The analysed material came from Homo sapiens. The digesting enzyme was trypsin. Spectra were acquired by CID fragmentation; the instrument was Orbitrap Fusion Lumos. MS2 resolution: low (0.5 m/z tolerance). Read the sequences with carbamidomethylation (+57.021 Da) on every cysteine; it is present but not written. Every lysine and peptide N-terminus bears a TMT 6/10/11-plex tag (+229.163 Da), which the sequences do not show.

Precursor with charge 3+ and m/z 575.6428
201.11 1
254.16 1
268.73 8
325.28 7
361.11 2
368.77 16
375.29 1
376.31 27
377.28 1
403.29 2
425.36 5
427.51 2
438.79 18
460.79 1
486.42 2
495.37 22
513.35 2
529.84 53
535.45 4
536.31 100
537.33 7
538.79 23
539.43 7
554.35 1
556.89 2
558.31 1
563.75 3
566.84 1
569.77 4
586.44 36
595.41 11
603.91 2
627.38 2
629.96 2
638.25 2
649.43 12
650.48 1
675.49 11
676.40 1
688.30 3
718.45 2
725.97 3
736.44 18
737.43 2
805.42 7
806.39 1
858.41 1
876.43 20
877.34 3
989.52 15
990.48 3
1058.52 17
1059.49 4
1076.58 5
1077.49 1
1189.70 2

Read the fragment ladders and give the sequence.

Charge 3+ and m/z 575.6428 put the neutral mass of the precursor at 1723.907 Da.

y ions: C-terminus first, starting mass water plus a proton (19.018):
y1 376.31: +357.29 = K(+229.16)
y2 536.31: +160.00 = C(+57.02)
y3 649.43: +113.12 = L/I
y4 736.44: +87.01 = S
Beyond the last y ion, up to the whole peptide (MH+): 988.47 = an unassigned stretch

b ladder, read from the N-terminal end, beginning with a proton (1.007):
b(n) 805.42: +804.41 = an unassigned stretch
b(n) 876.43: +71.01 = A
b(n) 989.52: +113.09 = L/I
b(n) 1076.58: +87.06 = S
Delta mass, final b ion to full peptide (MH+ minus water): 630.32 = an unassigned stretch

The steps fix (804.41 Da)ALSLCK, where a mass stands for residues that they leave open. I and L are not distinguished.

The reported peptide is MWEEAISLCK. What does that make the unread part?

804.41 Da is [TMT6plex]-MWEE, whose residues add up to 804.368.
Its calculated mass is 1723.904 Da, and the precursor gives 1723.907.

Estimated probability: 0.99
Peak annotations: 376.31 y1, 536.31 y2, 268.73 y2++, 649.43 y3, 325.28 y3++, 736.44 y4, 368.77 y4++, 425.36 y5++, 805.42 b4, 876.43 b5, 438.79 b5++, 989.52 b6, 495.37 b6++, 1076.58 b7, 538.79 b7++, 595.41 b8++, 675.49 b9++, 1058.52 b7-H2O, 529.84 b7-H2O++, 586.44 b8-H2O++, 569.77 prec-H2O+++, 377.28 y1 M+1, 537.33 y2 M+1, 650.48 y3 M+1, 737.43 y4 M+1, 806.39 b4 M+1, 877.34 b5 M+1, 990.48 b6 M+1, 1059.49 b7-H2O M+1, 1077.49 b7 M+1